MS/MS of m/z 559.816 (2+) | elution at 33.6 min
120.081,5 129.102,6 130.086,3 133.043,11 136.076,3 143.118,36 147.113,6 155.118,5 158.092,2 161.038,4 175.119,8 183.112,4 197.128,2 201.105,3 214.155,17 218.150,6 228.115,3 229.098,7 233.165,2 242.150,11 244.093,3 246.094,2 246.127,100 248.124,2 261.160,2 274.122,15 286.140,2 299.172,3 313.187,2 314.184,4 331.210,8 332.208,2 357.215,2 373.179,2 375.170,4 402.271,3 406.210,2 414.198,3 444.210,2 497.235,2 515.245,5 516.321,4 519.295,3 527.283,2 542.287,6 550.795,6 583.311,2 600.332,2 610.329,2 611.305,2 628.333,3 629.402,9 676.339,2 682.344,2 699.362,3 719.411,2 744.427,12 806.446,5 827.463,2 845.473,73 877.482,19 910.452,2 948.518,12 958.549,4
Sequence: [Carbamidomethyl]-IAASTVLQMK (prob. 90%)
Monoisotopic mass: 1117.6165 Da
Cleavages seen: 7 of 9
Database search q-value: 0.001
Neutral mass: 1117.617 Da
Order taken from the database: T5-V6, Q8-M9
Peak labels: 147.113 -> y1 | 406.210 -> y3 | 519.295 -> y4 | 719.411 -> y6 | 806.446 -> y7 | 877.482 -> y8 | 948.518 -> y9 | 242.150 -> b2 | 313.187 -> b3 | 600.332 -> b6 | 129.102 -> y1-H2O | 130.086 -> y1-NH3 | 143.118 -> a1 | 214.155 -> a2

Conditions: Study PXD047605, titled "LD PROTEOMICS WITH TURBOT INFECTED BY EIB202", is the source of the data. Biological source: Scophthalmus maximus. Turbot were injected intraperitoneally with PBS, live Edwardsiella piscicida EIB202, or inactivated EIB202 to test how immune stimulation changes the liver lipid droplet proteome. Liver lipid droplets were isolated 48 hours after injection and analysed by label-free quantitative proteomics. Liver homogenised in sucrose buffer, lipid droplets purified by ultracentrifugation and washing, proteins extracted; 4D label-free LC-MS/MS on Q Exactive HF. Protein digestion was performed with trypsin. The instrument in this experiment was Q Exactive HF; ions were fragmented by HCD.